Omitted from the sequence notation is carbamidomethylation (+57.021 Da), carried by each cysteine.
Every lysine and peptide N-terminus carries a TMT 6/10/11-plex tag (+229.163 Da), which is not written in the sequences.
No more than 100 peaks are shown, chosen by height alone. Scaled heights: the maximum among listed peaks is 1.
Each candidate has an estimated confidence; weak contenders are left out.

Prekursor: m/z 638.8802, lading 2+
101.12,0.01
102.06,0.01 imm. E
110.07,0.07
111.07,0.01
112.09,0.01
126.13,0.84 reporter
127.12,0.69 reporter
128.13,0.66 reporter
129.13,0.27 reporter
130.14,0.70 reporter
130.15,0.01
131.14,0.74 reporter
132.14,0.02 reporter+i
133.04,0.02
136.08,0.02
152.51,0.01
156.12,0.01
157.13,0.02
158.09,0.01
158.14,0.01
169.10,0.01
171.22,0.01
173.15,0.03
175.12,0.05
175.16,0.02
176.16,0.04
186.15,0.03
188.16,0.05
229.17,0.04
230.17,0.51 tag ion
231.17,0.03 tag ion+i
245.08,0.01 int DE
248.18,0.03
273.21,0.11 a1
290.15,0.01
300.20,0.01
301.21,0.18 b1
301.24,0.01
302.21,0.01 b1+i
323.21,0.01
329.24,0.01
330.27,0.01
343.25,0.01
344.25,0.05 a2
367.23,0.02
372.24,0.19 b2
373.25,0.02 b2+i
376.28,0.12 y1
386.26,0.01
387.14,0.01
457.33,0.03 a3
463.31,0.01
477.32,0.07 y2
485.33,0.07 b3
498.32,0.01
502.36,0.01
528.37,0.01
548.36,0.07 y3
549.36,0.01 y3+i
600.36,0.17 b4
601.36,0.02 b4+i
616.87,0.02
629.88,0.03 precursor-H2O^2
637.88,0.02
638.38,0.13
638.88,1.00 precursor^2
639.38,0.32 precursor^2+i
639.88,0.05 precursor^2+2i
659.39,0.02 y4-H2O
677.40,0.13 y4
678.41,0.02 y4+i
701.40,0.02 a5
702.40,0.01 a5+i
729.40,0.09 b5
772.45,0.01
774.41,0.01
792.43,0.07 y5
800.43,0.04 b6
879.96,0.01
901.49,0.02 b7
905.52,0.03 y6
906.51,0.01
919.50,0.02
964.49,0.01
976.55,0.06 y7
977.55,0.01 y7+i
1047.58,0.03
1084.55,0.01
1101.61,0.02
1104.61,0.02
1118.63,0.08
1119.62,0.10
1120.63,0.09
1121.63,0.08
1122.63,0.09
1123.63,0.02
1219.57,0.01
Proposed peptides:
#1 AAIDEATK, probability 99%
Modifications: only the fixed ones
Formula: C50[13C]8H99N11[15N]2O18
Monoisotopic mass: 1275.7440 Da
Precursor error: +1.4 ppm
Share of listed intensity explained: 84%
Backbone bonds with an ion: 7 of 7
Protein match: Apolipoprotein A-I (APOA1, P02648)
Residues: 254-261
Species: Canis lupus
Measured neutral mass: 1275.746 Da
Cleavage: one end was not made by the enzyme

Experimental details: Sample source (organism): Canis lupus familiaris. Plasma proteome profiles of dogs with pyometra, a uterine inflammatory disease from secondary bacterial infection, were compared with clinically healthy dogs. Six healthy and six affected bitches were analysed with TMT sixplex labelling, with a pooled internal standard in each set. Sample details: material: blood plasma. The protease used was trypsin. Run on Q Exactive Plus.